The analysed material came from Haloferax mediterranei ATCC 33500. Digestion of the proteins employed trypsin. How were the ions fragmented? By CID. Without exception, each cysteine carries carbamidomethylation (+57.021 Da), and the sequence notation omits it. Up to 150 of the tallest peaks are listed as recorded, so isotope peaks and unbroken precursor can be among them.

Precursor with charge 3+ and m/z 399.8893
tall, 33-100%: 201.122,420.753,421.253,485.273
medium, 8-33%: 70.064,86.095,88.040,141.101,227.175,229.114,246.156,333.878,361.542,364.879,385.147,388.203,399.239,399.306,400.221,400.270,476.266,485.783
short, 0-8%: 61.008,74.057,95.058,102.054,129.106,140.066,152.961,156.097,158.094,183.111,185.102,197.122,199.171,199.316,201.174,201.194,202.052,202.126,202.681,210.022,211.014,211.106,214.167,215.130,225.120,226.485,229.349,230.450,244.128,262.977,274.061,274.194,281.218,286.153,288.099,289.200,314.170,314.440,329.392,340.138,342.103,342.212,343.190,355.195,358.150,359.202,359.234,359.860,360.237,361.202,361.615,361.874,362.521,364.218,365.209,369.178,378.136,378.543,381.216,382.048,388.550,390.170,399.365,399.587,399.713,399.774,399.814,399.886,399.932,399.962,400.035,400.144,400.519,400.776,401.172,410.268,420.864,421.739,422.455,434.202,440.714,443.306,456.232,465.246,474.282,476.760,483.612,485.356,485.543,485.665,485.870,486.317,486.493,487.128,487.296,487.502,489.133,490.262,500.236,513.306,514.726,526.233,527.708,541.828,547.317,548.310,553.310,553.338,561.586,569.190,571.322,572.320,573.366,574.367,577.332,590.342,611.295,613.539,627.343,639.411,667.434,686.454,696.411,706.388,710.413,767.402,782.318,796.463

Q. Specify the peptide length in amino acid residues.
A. Its length is 10 residues.

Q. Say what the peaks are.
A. 246.156 is y2 | 359.234 is y3 | 571.322 is y5 | 364.218 is y6²⁺ | 420.753 is y7²⁺ | 485.273 is y8²⁺ | 541.828 is y9²⁺ | 229.114 is b2 | 627.343 is b5 | 314.170 is b5²⁺ | 476.760 is b8²⁺ | 158.094 is y1-NH3 | 342.212 is y3-NH3 | 553.310 is y5-H2O | 476.266 is y8-H2O²⁺ | 211.106 is b2-H2O | 706.388 is b6-H2O | 88.040 is a1 | 201.122 is a2 | 70.064 is immonium P | 86.095 is immonium L/I | 102.054 is immonium E | 360.237 is y3 isotope | 421.253 is y7²⁺ isotope | 572.320 is y5 isotope

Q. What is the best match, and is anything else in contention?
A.
- DLELRPDLAR	firm, 99%